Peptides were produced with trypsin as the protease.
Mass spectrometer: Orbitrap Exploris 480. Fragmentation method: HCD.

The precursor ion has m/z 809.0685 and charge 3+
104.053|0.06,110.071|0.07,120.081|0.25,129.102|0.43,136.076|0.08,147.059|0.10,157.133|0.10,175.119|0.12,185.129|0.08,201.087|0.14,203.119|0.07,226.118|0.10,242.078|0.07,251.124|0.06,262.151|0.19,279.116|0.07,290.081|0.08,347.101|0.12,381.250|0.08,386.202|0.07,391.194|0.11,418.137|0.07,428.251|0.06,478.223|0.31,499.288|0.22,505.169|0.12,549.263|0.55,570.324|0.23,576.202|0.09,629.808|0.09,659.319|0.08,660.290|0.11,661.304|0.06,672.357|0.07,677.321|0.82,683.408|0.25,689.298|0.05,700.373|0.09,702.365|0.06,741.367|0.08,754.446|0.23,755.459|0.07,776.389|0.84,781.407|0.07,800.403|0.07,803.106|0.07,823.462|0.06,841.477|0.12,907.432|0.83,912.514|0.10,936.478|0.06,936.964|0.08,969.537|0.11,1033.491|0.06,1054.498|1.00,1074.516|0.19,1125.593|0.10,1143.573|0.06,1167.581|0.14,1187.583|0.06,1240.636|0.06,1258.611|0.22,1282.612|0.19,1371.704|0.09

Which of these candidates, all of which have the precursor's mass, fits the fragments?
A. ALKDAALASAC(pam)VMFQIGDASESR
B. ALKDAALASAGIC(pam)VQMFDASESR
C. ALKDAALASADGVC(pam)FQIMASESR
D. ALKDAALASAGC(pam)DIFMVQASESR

Choose D, ALKDAALASAGC(pam)DIFMVQASESR. Count the b and y ions that match: 13 for A, 14 for B, 13 for C and 24 for D.

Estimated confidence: strong
Fragment assignments: 1054.498 y9, 776.389 y7, 907.432 y8, 677.321 y6, 549.263 y5, 478.223 y4, 683.408 b7, 120.081 imm. F, 570.324 b6, 754.446 b8, 1258.611 b13, 499.288 b5, 262.151 y2, 1282.612 y11, 1167.581 y10, 841.477 b9, 347.101 int(GC(pam)D), 175.119 y1, 660.290 y6-NH3, 969.537 b11, 391.194 y3, 157.133 a2, 912.514 b10, 629.808 b13²⁺, 1371.704 b14, 290.081 int(C(pam)D), 185.129 b2, 418.137 int(AGC(pam)D), 279.116 int(FM), 386.202 int(KDAA), 251.124 int(FM-CO), 1143.573 b12, 104.053 imm. M, 823.462 b9-H2O, 428.251 b4